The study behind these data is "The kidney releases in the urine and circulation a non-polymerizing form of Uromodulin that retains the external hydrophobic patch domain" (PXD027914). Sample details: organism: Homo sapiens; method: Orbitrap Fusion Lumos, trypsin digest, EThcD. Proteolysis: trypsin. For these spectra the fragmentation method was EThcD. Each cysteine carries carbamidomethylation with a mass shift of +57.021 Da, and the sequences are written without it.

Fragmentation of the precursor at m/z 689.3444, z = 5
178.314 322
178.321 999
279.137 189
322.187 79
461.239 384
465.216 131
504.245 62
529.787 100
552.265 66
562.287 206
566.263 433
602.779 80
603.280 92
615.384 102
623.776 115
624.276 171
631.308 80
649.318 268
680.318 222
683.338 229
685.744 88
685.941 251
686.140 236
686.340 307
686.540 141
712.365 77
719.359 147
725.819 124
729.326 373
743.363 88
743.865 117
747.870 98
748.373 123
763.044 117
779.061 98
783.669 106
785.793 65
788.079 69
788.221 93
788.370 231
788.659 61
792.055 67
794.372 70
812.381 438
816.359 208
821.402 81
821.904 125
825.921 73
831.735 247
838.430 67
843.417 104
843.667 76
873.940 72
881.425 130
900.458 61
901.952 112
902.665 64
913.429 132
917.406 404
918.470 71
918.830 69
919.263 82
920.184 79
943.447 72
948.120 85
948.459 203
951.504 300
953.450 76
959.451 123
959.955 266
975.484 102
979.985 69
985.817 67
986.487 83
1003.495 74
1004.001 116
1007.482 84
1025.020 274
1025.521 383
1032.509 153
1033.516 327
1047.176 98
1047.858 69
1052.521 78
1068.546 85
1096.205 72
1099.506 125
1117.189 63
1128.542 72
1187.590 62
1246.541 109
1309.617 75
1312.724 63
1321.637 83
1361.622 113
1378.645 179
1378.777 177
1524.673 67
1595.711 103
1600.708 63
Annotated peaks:
- 322.187: y2
- 948.120: y24(3+)
- 743.363: z13(2+)
- 901.952: z16(2+)
- 975.484: z17(2+)
- 1004.001: z18(2+)
- 712.365: z19(3+)
- 831.735: z22(3+)
- 913.429: b25(3+)
- 951.504: c8
- 1309.617: c11
- 719.359: c12(2+)
- 747.870: c13(2+)
- 821.402: c14(2+)
- 979.985: c17(2+)
- 1321.637: c24(2+)
- 881.425: c24(3+)
- 1003.495: y18-NH3(2+)
- 685.744: precursor-H2O(5+)
- 685.941: precursor-NH3(5+)
- 686.140: precursor-NH3(5+) iso1
- 686.340: precursor-NH3(5+) iso2
- 686.540: precursor-NH3(5+) iso3
- 743.865: z13(2+) iso1
- 748.373: c13(2+) iso1
- 821.904: c14(2+) iso1
- 948.459: y24(3+) iso1
Interpretation: QSGTVKWFNDEKGFGFITPESGPDLFVHFR (confidence 0.90)
PTMs: none | Monoisotopic mass: 3441.6782 Da | Cleavages seen: 10 of 29 | Residues whose order the peaks leave open: Q1-K6, W7-F8, N9-E11, G15-I17, T18-D24, F26-H28, F29-R30